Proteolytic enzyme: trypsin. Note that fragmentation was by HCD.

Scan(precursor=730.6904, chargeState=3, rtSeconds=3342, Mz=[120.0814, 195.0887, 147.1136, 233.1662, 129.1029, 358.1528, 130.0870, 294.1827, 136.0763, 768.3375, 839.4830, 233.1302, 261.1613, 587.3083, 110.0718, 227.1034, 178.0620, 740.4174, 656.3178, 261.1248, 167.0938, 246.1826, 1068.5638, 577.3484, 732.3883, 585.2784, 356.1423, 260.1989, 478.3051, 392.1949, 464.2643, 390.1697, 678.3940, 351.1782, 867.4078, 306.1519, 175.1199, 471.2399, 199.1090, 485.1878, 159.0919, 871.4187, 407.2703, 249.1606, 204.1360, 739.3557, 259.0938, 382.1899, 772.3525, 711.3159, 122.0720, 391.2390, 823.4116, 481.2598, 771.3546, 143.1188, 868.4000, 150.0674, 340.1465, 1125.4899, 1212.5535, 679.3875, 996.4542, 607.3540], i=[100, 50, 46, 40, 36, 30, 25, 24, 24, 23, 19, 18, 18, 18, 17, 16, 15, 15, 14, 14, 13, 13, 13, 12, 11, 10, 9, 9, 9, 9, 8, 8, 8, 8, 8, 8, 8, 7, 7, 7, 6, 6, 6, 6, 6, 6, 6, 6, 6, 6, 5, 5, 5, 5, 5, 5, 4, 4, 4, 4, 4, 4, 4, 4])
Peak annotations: 147.1136 -> y1, 204.1360 -> y2, 392.1949 -> y4, 711.3159 -> y7, 768.3375 -> y8, 867.4078 -> y9, 996.4542 -> y10, 1125.4899 -> y11, 351.1782 -> b3, 464.2643 -> b4, 577.3484 -> b5, 740.4174 -> b6, 839.4830 -> b7, 129.1029 -> y1-18, 130.0870 -> y1-17, 485.1878 -> internal PEEE, 110.0718 -> Imm-H, 120.0814 -> Imm-F, 136.0763 -> Imm-Y
Sequences that fit: {"NVHILYVPEEEVGGFDGMGK": "99%"}
Monoisotopic mass: 2189.0463 Da
Precursor error: +1.4 ppm
Bond coverage: 13 of 19
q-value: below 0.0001
Residues whose order the peaks leave open: N1-H3, P8-E9, G14-D16, G17-M18